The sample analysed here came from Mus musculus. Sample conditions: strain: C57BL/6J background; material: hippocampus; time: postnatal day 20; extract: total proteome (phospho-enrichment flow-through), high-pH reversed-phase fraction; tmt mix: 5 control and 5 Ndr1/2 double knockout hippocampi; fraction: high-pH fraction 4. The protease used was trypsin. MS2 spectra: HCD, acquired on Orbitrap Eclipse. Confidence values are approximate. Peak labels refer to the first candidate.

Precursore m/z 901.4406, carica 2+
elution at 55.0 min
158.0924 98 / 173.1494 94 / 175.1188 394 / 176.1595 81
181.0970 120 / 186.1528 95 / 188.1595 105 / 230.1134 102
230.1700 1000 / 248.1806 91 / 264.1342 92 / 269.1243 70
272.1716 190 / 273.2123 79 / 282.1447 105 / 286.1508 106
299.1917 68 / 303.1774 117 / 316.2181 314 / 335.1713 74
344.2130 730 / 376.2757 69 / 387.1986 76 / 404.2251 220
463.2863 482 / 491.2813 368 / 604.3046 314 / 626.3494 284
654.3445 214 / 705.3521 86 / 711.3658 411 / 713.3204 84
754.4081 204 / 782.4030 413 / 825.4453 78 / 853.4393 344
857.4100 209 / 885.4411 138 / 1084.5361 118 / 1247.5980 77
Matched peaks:
* 175.1188 = y1+ +R
* 303.1774 = y2+ +Q
* 404.2251 = y3+ +T
* 604.3046 = y5+ +AE
* 705.3521 = y6+ +T
* 344.2130 = b1+ +(tmt)-N
* 491.2813 = b2+ +F
* 654.3445 = b3+ +Y
* 711.3658 = b4+ +G
* 782.4030 = b5+ +A
* 853.4393 = b6+ +A
* 158.0924 = y1-NH3+
* 286.1508 = y2-NH3+
* 387.1986 = y3-NH3+
* 885.4411 = y8-CH4SO+
* 1084.5361 = y11-CH4SO+
* 1247.5980 = y12-CH4SO+
* 316.2181 = a1+
* 463.2863 = a2+
* 626.3494 = a3+
* 754.4081 = a5+
* 825.4453 = a6+
* 230.1134 = internal TQ
* 230.1700 = whole tag
Match: (tmt)-NFYGAAPM(ox)TAETQR - 0.99
PTMs: a TMT 6/10/11-plex tag on the N-terminus and oxidation on M8
Chemical formula: C75[13C]4H121N20[15N]O25S
Intensity explained: 80%
Cleavages seen: 11 of 13
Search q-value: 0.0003
From protein: Long-chain-fatty-acid--CoA ligase ACSBG1 (Acsbg1, Q99PU5)
Species: Mus musculus
Measured neutral mass: 1800.867 Da